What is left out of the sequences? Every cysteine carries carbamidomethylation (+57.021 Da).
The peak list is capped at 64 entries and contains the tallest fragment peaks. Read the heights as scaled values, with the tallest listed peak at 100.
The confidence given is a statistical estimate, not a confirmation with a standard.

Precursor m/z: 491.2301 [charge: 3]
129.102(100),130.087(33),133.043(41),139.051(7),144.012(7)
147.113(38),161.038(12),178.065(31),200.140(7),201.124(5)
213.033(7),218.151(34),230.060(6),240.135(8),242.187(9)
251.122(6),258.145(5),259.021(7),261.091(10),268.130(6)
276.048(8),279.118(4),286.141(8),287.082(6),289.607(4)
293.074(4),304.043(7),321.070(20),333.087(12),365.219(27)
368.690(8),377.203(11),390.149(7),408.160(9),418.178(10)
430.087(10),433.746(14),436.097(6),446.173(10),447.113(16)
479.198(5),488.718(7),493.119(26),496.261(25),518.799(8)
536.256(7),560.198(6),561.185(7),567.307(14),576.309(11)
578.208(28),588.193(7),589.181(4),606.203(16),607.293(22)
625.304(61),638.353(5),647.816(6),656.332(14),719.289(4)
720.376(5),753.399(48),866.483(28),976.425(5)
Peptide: CCS(+27.99)GILKEMFAK
Posterior probability: 90%
Could also be: n/a
Mods: formylation on S3 | Formula: C62H102N16O19S3 | Theoretical neutral mass: 1470.6669 Da | Intensity explained: 83% | Cleavages seen: 11 of 11 | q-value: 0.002 | Species: Homo sapiens | Neutral mass: 1470.668 Da | Residues whose order the peaks leave open: none
Peak identities: [(129.102, "y1-H2O"), (625.304, "y5"), (753.399, "y6"), (133.043, "a1"), (147.113, "y1"), (218.151, "y2"), (130.087, "y1-NH3"), (866.483, "y7"), (578.208, "a5"), (365.219, "y3"), (493.119, "b4"), (496.261, "y4"), (607.293, "y5-H2O"), (321.070, "b2"), (606.203, "b5"), (656.332, "y11(2+)"), (567.307, "y10-H2O(2+)"), (433.746, "y7(2+)"), (333.087, "int(CS(+27.99)G)"), (377.203, "y6(2+)"), (576.309, "y10(2+)"), (446.173, "int(CS(+27.99)GI)"), (261.091, "int(EM)"), (408.160, "int(EMF)"), (242.187, "int(LK)"), (286.141, "int(S(+27.99)GI)"), (518.799, "y9(2+)"), (368.690, "y6-NH3(2+)"), (240.135, "int(KE-H2O)"), (390.149, "int(EMF-H2O)"), (536.256, "int(KEMF)"), (200.140, "y2-H2O"), (488.718, "b8(2+)"), (588.193, "b5-H2O"), (436.097, "b3"), (268.130, "int(S(+27.99)GI-H2O)"), (251.122, "int(MF-CO)"), (647.816, "y11-NH3(2+)"), (258.145, "int(KE)"), (479.198, "int(EMFA)"), (976.425, "b8"), (201.124, "y2-NH3"), (719.289, "b6"), (293.074, "a2"), (279.118, "int(MF)")]

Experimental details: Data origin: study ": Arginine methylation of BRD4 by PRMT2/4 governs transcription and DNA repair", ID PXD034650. Species sampled: Homo sapiens. Conditions of this sample: strain: HEK293T; material: Myc-BRD4 immunoprecipitate gel band; genotype: overexpression of Myc-BRD4. Cleavage enzyme: trypsin. Run on Orbitrap Fusion Lumos, fragmented with HCD.